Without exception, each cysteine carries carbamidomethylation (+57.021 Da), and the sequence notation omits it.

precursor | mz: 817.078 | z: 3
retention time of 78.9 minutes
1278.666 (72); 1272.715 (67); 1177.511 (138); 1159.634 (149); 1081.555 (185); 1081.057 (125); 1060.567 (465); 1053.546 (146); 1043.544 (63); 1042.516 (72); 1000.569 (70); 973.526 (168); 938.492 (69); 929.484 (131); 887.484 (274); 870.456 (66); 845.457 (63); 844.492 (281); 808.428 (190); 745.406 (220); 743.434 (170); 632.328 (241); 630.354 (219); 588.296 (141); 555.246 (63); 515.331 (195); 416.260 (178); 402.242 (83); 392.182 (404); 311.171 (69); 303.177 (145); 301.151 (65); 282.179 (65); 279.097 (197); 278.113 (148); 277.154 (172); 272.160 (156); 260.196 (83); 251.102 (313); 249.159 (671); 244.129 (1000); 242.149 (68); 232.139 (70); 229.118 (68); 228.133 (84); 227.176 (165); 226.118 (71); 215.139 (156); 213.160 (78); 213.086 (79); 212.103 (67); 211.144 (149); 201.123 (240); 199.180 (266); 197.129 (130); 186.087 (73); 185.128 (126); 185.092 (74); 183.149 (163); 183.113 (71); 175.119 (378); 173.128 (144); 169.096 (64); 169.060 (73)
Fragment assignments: y1 +R = 175.119, y2 +G = 232.139, y3 +A = 303.177, y4 +V = 402.242, y5 +L = 515.331, y6 +D = 630.354, y7 +L = 743.434, y8 +T = 844.492, y9 +E = 973.526, y10 +S = 1060.567, y11 +V = 1159.634, y12 +L = 1272.715, b2 +YN = 278.113, b11 = 1177.511, y10-17 = 1043.544, y20-17^2 = 1042.516, internal VAG = 228.133
Top candidate: YNAGEVTEQNALVSETLDLVAGR
Confidence: 99%
Mods: none
Elemental formula: C104H169N29O39
Theoretical neutral mass: 2448.2132 Da
Share of listed intensity explained: 27%
Bond coverage: 13 of 22
Organism: Phaeodactylum tricornutum
Stretches of unproven order: Y1-N2, A3-A11

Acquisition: The sample was obtained from Phaeodactylum tricornutum. Sample conditions: material: cells. Proteolysis: trypsin. Spectrometer: Q Exactive Plus.